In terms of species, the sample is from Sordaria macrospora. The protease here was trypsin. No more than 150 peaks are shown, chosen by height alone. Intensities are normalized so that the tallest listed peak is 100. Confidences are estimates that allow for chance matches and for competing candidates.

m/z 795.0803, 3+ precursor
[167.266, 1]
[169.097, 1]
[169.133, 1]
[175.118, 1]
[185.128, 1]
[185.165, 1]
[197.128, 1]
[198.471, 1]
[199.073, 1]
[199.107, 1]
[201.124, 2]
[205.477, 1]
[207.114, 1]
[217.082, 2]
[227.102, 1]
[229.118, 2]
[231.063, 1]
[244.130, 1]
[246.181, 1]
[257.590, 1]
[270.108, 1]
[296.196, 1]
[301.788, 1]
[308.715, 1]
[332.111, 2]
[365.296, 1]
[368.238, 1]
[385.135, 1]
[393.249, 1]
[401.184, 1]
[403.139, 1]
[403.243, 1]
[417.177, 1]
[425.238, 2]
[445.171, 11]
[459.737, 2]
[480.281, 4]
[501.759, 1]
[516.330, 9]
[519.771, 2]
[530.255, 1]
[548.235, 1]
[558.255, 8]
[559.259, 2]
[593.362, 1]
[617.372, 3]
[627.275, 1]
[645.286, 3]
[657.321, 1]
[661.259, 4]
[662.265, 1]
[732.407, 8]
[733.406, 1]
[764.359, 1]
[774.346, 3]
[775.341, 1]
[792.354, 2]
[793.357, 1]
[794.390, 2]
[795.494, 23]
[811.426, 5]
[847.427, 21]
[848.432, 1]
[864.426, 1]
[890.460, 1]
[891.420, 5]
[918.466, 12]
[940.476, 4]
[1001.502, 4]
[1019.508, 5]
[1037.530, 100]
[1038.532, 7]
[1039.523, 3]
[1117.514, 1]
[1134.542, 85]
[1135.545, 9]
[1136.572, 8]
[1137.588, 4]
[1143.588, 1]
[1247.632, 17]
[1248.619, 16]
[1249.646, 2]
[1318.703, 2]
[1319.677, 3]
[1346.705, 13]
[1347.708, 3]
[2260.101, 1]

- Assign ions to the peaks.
  197.128 is y3²⁺ | 199.073 is int(TD-H2O) | 199.107 is int(PE-CO) | 201.124 is int(LS) | 217.082 is int(TD) | 227.102 is int(PE) | 229.118 is int(DL) | 246.181 is y2 | 332.111 is int(TDD) | 393.249 is y3 | 403.243 is b3 | 425.238 is int(DLVP) | 445.171 is int(PEW[Dioxidation]) | 459.737 is b8²⁺ | 480.281 is y4 | 516.330 is b4 | 548.235 is int(EW[Dioxidation]LS) | 558.255 is int(PEW[Dioxidation]L) | 559.259 is int(PEW[Dioxidation]L) isotope | 593.362 is y5 | 617.372 is b5 | 645.286 is int(PEW[Dioxidation]LS) | 732.407 is b6 | 733.406 is b6 isotope | 792.354 is int(PEW[Dioxidation]LSF) | 793.357 is int(PEW[Dioxidation]LSF) isotope | 811.426 is y6 | 847.427 is b7 | 848.432 is b7 isotope | 918.466 is b8 | 940.476 is y7 | 1001.502 is b9-H2O | 1019.508 is b9 | 1037.530 is y8 | 1038.532 is y8 isotope | 1117.514 is b10-NH3 | 1134.542 is b10 | 1135.545 is b10 isotope | 1247.632 is b11 | 1318.703 is a12 | 1346.705 is b12 | 1347.708 is b12 isotope

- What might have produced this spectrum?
  RVFITDDATDLVPEW[Dioxidation]LSFVK
Probability correct: 0.90

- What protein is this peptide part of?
  Histidine kinase/HSP90-like ATPase domain-containing protein (SMACR_04445, A0A8S8ZWW4), residues 346 to 365.